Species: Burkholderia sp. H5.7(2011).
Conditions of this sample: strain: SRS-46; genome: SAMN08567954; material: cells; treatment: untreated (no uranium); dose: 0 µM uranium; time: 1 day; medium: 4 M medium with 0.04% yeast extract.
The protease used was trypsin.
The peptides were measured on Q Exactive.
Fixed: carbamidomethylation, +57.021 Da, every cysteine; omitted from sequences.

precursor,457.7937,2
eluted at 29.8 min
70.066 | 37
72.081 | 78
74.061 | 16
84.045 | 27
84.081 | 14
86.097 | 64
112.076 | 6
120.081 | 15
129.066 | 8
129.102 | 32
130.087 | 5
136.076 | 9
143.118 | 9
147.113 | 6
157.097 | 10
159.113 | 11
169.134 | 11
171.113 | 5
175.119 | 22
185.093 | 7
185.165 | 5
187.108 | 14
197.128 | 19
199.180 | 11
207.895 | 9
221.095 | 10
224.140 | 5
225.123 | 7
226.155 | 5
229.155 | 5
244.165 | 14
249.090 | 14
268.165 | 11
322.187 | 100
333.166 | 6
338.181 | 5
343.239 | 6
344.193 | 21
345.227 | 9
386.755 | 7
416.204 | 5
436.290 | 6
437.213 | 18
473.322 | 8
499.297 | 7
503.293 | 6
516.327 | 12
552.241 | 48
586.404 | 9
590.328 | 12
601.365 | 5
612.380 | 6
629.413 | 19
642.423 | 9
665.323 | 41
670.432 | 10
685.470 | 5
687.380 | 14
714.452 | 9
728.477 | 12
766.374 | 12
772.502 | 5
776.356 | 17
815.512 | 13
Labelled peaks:
  175.119 y1 +R
  345.227 y3 +AV
  516.327 y4 +K[+43.0058]
  629.413 y5 +I
  728.477 y6 +V
  815.512 y7 +S
  187.108 b2 +VS
  499.297 y4-NH3
  612.380 y5-NH3
  268.165 b3-H2O
  159.113 a2
  72.081 immonium V
  86.097 immonium L/I
Proposed sequence: VSVIK[+43.0058]AVR, 90%
Mods: carbamylation on K5
Chemical formula: C40H75N13O11
Monoisotopic mass: 913.5709 Da
Precursor error: +2.1 ppm
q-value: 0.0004
Stretches of unproven order: A6-V7